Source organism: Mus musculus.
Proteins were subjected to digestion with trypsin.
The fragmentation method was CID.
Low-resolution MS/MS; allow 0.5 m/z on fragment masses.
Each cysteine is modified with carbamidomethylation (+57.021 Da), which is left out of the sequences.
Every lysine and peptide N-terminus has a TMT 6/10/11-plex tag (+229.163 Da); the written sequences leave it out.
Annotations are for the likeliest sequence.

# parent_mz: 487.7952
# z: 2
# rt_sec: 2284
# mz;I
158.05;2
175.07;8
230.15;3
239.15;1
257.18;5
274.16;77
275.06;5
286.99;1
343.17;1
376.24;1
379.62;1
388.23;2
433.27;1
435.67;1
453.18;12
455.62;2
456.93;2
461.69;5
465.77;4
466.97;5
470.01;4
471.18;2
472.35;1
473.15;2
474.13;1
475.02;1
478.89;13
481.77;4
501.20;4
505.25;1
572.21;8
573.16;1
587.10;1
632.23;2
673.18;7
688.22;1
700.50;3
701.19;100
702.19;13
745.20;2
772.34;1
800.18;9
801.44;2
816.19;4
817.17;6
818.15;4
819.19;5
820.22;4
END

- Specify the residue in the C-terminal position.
  R, that is, arginine.

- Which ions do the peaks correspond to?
  175.07: y1
274.16: y2
501.20: b3
572.21: b4
701.19: b5
800.18: b6
158.05: y1-NH3
257.18: y2-NH3
473.15: a3
478.89: p-H2O 2+
573.16: b4 13C
702.19: b5 13C

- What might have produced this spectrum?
  GTLAEVR
ID confidence: 98%

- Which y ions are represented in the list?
  y1 and y2.

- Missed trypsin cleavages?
  Missed sites: 0.